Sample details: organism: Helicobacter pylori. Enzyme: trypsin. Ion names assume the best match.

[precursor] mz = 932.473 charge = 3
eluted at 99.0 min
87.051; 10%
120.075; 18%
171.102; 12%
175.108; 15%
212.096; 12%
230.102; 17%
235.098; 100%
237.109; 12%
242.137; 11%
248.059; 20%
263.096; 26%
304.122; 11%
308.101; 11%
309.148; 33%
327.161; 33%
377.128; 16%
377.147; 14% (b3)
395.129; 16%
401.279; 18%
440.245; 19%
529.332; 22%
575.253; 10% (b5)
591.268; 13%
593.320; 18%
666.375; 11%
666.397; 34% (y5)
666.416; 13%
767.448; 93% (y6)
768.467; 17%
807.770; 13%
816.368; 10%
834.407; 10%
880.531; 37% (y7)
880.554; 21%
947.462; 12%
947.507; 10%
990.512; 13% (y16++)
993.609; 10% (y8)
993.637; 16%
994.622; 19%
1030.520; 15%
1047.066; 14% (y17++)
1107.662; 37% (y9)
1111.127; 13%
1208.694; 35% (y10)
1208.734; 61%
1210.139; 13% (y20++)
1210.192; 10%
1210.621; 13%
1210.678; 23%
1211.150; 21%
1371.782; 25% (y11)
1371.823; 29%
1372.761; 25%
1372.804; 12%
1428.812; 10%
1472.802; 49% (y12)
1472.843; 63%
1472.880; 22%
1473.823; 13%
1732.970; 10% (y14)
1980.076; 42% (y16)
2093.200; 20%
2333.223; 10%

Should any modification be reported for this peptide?
Yes, the peptide bears carbamidomethylation on C9.

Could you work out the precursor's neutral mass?
Subtract 1.00728 from the m/z and multiply the result by 3: 2794.397 Da.

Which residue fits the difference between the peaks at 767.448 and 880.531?
gap=113.083; residue=leucine or isoleucine (L/I); residue mass=113.084

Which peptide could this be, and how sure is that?
#1 DFNPTQLSC[+57.0215]FITYTNLITHQIIR (99%)

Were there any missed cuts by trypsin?
The peptide contains none.

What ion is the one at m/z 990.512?
m/z 990.512: y16++, the last 16 residues (SCFITYTNLITHQIIR), charge 2+.

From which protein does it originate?
tRNA uridine 5-carboxymethylaminomethyl modification enzyme MnmG (mnmG, A0AB36S1Y4, Helicobacter pylori), residues 231 to 253.

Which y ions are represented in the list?
y5, y6, y7, y8, y9, y10, y11, y12, y14, y16, y17 and y20.